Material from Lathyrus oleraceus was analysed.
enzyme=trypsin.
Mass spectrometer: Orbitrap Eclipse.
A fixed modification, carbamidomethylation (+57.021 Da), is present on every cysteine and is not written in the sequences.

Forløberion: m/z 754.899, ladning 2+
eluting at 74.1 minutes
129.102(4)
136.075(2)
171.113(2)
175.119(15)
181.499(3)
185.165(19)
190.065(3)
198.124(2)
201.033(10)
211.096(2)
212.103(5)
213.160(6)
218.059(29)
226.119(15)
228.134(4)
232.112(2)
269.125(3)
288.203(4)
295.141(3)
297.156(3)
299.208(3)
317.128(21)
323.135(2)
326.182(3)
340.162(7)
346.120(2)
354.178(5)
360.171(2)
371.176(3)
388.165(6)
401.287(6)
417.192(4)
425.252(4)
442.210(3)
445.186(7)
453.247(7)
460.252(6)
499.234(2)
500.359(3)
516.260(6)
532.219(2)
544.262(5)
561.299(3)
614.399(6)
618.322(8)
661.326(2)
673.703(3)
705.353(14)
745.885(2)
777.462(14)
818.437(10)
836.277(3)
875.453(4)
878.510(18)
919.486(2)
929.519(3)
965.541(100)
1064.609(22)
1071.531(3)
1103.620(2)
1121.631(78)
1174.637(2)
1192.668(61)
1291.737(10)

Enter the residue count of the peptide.
Its length is 14 residues.

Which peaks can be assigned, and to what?
175.119,y1
288.203,y2
401.287,y3
500.359,y4
614.399,y5
777.462,y6
878.510,y7
965.541,y8
1064.609,y9
1121.631,y10
1192.668,y11
1291.737,y12
218.059,b2
317.128,b3
388.165,b4
445.186,b5
1103.620,y10-H2O
190.065,a2
360.171,a4
417.192,a5
171.113,int VA
185.165,int VL-CO
213.160,int VL
228.134,int VAG
136.075,Imm-Y

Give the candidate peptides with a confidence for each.
  GCVAGVSTYNVLLR: 99%

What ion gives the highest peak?
That peak, m/z 965.541, is y8: the last 8 residues (STYNVLLR), charge 1+.

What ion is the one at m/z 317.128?
m/z 317.128 corresponds to b3, i.e. the first 3 residues (GCV), charge 1+.